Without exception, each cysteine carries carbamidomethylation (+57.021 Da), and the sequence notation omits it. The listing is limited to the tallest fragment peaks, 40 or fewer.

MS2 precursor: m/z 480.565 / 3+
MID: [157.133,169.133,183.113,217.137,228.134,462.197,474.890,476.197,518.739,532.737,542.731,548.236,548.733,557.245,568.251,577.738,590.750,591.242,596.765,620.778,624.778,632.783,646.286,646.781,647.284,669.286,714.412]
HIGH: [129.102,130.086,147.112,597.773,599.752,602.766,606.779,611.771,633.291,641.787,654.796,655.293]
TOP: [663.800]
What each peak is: 129.10 = y1-H2O, 130.09 = y1-NH3, 147.11 = y1, 228.13 = b2, 474.89 = precursor-NH3^3, 548.24 = y10-H2O^2, 548.73 = y10-NH3^2, 557.25 = y10^2, 597.77 = y11-H2O^2, 606.78 = y11^2, 654.80 = y12-H2O^2, 655.29 = y12-NH3^2, 663.80 = y12^2
Peptide candidates: {"INVNTENQIASAK with a calcium ion in place of two protons (+37.947 Da) (unlocalised)": "40%"}
Observed mass: 1438.673 Da

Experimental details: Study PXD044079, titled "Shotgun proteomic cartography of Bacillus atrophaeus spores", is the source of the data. The biological source of the sample is Bacillus atrophaeus ATCC 9372. The sample: strain: ATCC 9372; material: spores; extract: SDS-PAGE single band, trypsin digest. The proteins were cleaved with trypsin. Data were collected on Q Exactive HF.